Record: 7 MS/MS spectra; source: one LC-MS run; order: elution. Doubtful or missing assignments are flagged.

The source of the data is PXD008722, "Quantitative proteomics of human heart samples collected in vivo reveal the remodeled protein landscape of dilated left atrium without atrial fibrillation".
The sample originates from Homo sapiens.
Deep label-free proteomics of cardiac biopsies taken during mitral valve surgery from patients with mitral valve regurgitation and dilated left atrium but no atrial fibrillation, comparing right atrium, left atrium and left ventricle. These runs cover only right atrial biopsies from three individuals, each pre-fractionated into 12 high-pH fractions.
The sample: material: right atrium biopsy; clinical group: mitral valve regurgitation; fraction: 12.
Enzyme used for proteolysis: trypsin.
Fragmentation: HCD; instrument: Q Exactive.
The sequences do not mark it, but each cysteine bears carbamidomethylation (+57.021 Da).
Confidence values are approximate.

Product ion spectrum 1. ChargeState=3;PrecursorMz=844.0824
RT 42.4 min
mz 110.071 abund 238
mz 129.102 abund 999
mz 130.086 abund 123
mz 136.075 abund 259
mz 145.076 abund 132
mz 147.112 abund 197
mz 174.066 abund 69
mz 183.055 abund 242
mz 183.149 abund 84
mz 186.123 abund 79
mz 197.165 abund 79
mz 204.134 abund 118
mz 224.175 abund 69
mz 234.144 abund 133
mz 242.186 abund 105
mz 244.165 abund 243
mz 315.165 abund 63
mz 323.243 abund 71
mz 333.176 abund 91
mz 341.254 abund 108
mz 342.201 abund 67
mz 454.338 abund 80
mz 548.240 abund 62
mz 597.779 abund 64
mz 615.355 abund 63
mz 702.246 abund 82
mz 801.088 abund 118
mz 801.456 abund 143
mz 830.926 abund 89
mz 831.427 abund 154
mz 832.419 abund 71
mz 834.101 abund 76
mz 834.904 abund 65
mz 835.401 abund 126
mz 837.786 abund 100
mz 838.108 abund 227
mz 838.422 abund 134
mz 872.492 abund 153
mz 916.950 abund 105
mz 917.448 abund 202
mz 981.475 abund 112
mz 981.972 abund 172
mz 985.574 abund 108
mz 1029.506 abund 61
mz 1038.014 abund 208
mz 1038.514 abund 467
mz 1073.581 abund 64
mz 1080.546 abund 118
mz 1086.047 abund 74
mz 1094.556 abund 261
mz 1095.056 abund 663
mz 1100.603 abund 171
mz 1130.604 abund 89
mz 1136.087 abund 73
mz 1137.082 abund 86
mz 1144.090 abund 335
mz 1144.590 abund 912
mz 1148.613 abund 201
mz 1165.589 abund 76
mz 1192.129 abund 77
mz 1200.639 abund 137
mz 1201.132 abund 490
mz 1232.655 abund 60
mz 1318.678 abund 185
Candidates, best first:
* W[+15.9949]NTEDKVSHVSTGGGASLELLEGK, 30%
Fragment matches:
mz,ion
110.071,Imm-H
129.102,y1-H2O
130.086,y1-NH3
147.112,y1
186.123,y2-H2O
204.134,y2
315.165,y3-H2O
333.176,y3
548.240,b9-H2O++
597.779,b10-H2O++
1073.581,y11
1130.604,y12
1318.678,y14

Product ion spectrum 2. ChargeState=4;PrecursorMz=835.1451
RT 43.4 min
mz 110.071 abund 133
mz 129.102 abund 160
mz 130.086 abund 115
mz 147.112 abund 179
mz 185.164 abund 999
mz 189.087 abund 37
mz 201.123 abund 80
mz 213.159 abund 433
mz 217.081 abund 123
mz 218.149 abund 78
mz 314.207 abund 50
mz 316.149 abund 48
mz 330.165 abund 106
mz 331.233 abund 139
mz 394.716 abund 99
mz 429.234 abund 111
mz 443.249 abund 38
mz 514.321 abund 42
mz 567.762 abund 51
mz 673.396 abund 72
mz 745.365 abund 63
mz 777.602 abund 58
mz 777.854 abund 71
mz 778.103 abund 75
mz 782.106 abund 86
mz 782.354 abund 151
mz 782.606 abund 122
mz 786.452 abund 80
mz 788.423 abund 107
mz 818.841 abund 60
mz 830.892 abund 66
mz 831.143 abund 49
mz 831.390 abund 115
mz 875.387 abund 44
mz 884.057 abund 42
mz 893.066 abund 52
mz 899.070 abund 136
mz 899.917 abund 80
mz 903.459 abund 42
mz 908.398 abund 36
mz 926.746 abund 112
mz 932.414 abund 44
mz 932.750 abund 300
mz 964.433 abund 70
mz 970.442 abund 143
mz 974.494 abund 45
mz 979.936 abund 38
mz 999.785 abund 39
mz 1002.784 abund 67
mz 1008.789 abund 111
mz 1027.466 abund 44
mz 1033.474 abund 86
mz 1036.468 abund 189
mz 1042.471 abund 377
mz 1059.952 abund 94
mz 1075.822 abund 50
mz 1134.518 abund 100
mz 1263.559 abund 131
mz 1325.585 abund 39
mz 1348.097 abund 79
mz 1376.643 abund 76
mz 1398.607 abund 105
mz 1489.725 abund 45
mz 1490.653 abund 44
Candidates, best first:
* LVTDLTKVHT[-18.0106]ECCHGDLLECADDRADLAK, 60%
* LVTDLT[-18.0106]KVHTECCHGDLLECADDRADLAK, 15%
* LVTDLTKVHTE[-18.0106]CCHGDLLECADDRADLAK, 10%
The peaks do not settle the modification site.
Protein match: Albumin (ALB, P02768)
Species: Homo sapiens
Fragment matches (first sequence):
mz,ion
110.071,Imm-H
129.102,y1-H2O
130.086,y1-NH3
147.112,y1
185.164,a2
189.087,internal TD-CO
201.123,y2-NH3
213.159,b2
217.081,internal TD
218.149,y2
314.207,b3
316.149,internal VTD
330.165,internal TDL
331.233,y3
394.716,y7++
429.234,b4
567.762,y10++
673.396,y6
745.365,y13++
782.106,y27++++
782.354,y27++++ 13C
782.606,y27++++ 13C2
788.423,y7
830.892,p-NH3++++
831.143,p-NH3++++ 13C
831.390,y15++
899.070,y23+++
899.917,y16++
903.459,y8
932.750,y24+++
970.442,y25+++
974.494,y9
979.936,y17++
1008.789,y26+++
1042.471,y27+++
1059.952,y18++
1134.518,y10
1263.559,y11
1348.097,y23++
1376.643,y12
1489.725,y13

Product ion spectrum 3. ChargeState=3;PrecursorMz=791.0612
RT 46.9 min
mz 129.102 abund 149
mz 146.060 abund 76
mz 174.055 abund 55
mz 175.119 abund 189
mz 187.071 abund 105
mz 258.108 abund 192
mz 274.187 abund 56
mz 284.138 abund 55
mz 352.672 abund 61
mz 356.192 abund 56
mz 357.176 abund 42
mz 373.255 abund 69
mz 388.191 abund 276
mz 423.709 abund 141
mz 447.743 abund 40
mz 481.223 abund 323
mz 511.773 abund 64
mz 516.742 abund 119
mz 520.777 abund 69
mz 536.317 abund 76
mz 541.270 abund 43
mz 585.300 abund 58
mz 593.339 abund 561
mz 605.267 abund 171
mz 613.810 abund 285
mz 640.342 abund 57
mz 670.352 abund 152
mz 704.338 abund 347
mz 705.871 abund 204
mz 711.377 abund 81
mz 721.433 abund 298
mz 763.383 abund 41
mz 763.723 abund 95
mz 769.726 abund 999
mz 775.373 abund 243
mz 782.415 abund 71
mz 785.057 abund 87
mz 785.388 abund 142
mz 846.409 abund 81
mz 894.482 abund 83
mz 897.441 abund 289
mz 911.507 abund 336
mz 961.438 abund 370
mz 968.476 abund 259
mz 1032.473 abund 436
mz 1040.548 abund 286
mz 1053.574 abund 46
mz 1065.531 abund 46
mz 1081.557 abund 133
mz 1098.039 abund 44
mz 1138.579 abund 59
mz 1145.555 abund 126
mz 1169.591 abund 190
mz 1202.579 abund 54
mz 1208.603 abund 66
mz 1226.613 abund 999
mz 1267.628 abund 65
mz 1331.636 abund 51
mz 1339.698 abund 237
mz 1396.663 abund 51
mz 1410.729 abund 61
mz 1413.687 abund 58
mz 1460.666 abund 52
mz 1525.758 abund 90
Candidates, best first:
* RM[+15.9949]ATEVAADALGEEW[+3.9949]KGYVVR, 90%
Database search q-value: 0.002
Protein match: Small ribosomal subunit protein eS6 (RPS6, P62753)
Species: Homo sapiens
Fragment matches:
mz,ion
175.119,y1
187.071,internal AD
258.108,internal AAD
274.187,y2
352.672,b6++
357.176,internal VAAD
373.255,y3
388.191,b7++
423.709,b8++
447.743,y7-NH3++
481.223,b9++
511.773,y8-H2O++
516.742,b10++
520.777,y8++
536.317,y4
541.270,b5-CH4SO
585.300,y9++
593.339,y5
605.267,b5
613.810,y10++
640.342,b6-CH4SO
670.352,y11++
704.338,b6
705.871,y12++
711.377,b7-CH4SO
721.433,y6
763.383,y13++
769.726,p-CH4SO+++
775.373,b7
782.415,b8-CH4SO
785.057,p-H2O+++
785.388,p-NH3+++
846.409,b8
894.482,y7-NH3
897.441,b9-CH4SO
911.507,y7
961.438,b9
968.476,b10-CH4SO
1032.473,b10
1040.548,y8
1081.557,b11-CH4SO
1138.579,b12-CH4SO
1145.555,b11
1169.591,y9
1202.579,b12
1208.603,y10-H2O
1226.613,y10
1267.628,b13-CH4SO
1339.698,y11
1396.663,b14-CH4SO
1410.729,y12
1460.666,b14
1525.758,y13

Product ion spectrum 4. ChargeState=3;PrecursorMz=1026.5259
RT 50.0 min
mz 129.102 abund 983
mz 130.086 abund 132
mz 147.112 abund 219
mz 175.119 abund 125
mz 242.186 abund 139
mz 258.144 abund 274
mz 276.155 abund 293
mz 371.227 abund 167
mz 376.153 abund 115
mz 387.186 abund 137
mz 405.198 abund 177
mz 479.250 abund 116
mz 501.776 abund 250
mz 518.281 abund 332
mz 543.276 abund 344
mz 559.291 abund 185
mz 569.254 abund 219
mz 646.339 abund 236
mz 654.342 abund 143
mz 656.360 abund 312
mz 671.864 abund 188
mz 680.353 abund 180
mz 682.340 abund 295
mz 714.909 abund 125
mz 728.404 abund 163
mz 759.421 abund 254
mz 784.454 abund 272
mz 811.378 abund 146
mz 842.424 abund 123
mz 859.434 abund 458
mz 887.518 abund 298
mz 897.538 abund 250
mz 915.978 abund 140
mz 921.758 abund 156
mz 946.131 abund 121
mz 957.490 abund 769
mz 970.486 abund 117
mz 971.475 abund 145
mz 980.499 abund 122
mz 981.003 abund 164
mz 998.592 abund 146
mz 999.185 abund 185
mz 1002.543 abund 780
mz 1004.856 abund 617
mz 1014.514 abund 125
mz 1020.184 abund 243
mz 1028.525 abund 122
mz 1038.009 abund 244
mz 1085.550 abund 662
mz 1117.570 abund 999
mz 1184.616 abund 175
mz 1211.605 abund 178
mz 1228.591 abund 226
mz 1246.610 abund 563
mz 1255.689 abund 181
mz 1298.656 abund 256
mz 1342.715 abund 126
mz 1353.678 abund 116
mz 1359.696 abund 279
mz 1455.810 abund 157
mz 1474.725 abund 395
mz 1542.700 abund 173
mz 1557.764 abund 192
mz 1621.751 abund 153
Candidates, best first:
* LPDDQIPKTNCNVAVINVGAPAAGMNAAVR with an M+1 precursor, 85%
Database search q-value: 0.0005
Protein match: ATP-dependent 6-phosphofructokinase, platelet type (PFKP, Q01813)
Species: Homo sapiens
Fragment matches:
mz,ion
175.119,y1
479.250,y10++
543.276,y12++
569.254,b5
654.342,a6
682.340,b6
957.490,y10
1020.184,p-H2O+++
1028.525,y11
1085.550,y12
1184.616,y13
1298.656,y14

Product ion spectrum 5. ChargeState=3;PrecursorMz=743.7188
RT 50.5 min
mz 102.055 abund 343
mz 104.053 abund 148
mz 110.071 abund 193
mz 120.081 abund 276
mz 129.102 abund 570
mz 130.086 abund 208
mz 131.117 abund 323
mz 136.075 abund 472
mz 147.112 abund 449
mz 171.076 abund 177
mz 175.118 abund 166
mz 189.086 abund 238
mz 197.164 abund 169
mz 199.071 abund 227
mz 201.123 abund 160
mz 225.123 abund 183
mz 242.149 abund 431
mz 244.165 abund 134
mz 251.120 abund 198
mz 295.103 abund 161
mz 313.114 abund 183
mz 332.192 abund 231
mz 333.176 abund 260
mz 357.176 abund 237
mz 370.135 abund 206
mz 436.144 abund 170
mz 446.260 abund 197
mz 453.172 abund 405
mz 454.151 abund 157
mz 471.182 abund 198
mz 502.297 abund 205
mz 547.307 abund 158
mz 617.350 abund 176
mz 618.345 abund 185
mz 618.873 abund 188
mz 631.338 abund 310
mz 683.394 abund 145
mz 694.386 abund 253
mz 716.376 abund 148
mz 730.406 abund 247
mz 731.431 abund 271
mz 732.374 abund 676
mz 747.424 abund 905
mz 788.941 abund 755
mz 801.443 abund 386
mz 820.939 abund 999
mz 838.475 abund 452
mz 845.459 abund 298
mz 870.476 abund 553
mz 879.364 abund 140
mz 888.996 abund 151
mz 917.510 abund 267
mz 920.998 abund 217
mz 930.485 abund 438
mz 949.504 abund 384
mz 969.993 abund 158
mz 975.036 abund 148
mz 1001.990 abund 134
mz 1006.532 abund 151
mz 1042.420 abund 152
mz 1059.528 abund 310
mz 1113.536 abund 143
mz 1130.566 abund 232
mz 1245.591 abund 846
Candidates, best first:
* ESNGTVM[+15.9949]GAELRHVLATLGEK with an M+1 precursor, 99%
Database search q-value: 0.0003
Protein match: Myosin light chain 4 (MYL4, P12829)
Species: Homo sapiens
Fragment matches:
mz,ion
102.055,a1
104.053,Imm-M
110.071,Imm-H
129.102,y1-H2O
130.086,y1-NH3
147.112,y1
189.086,a2
199.071,b2-H2O
313.114,b3-H2O
333.176,y3
370.135,b4-H2O
446.260,y4
471.182,b5-H2O
547.307,y5
618.345,y6
618.873,y11++
683.394,y12++
731.431,y7
747.424,y14++
788.941,y15-CH4SO++
820.939,y15++
838.475,y16-CH4SO++
870.476,y16++
888.996,y17-CH4SO++
917.510,y18-CH4SO++
920.998,y17++
949.504,y18++
1006.532,y19++

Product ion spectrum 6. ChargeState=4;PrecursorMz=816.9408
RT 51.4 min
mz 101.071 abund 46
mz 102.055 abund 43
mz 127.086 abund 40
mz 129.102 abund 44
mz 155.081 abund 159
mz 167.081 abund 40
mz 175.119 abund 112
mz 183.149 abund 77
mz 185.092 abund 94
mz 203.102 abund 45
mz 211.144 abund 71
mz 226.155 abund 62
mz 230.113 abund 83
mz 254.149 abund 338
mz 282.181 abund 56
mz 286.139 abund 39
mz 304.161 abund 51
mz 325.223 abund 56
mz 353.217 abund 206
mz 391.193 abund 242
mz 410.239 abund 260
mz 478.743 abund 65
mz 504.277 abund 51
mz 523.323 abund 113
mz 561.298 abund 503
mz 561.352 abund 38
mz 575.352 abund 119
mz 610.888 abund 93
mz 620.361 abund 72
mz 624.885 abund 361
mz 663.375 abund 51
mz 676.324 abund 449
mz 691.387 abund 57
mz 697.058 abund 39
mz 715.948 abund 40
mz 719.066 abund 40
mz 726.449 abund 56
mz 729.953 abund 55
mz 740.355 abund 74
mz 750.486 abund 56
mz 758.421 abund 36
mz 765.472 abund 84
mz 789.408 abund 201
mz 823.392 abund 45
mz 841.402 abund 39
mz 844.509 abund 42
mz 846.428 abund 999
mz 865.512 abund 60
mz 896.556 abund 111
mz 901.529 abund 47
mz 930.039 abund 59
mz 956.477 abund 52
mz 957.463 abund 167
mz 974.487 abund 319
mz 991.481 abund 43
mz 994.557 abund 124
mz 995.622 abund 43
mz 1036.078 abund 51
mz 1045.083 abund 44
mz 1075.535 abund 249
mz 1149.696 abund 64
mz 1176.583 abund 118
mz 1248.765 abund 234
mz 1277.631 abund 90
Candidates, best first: not identified

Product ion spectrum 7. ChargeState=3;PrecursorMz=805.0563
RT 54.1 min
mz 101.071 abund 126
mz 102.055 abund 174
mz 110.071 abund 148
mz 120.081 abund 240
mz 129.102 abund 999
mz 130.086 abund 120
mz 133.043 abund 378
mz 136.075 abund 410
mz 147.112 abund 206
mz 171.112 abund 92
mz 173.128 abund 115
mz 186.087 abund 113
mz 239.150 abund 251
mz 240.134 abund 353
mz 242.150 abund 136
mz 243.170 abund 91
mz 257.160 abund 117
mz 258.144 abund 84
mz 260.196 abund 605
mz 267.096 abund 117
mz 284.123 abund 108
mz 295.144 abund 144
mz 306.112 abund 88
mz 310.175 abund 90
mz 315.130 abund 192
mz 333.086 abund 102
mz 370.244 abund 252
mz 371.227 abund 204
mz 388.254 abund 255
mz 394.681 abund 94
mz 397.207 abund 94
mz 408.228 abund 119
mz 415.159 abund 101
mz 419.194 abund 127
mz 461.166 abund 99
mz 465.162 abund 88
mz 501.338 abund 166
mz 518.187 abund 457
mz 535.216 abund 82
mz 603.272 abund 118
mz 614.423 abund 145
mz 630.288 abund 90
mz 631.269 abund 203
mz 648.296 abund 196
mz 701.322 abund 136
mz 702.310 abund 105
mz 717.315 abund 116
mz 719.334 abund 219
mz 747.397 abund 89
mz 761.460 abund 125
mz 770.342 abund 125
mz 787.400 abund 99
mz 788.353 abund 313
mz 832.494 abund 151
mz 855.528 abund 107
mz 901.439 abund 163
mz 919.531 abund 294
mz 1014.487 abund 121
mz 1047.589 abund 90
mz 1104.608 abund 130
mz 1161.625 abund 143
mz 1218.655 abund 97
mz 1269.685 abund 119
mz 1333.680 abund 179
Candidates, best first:
* QGEYGLASICN[+0.9840]GGGGASAM[+15.9949]LIQKL with an M+1 precursor, 90%
Protein match: Acetyl-CoA acetyltransferase, mitochondrial (ACAT1, P24752)
Species: Homo sapiens
Fragment matches:
mz,ion
101.071,a1
102.055,Imm-E
133.043,Imm-C(cam)
136.075,Imm-Y
171.112,internal GL
186.087,b2
242.150,internal IQ
243.170,y2-NH3
257.160,internal QK
260.196,y2
306.112,internal SAM[+15.9949]
315.130,b3
333.086,internal CN[+0.9840]G
370.244,y3-H2O
371.227,y3-NH3
388.254,y3
419.194,internal SAM[+15.9949]L
461.166,b4-NH3
501.338,y4
518.187,b5-NH3
535.216,b5
614.423,y5
630.288,b6-H2O
631.269,b6-NH3
648.296,b6
701.322,b7-H2O
702.310,b7-NH3
719.334,b7
761.460,y6
788.353,b8-H2O
832.494,y7
855.528,y8-CH4SO
901.439,b9-H2O
919.531,y8
1047.589,y10
1104.608,y11
1161.625,y12
1218.655,y13
1269.685,y14-CH4SO
1333.680,y14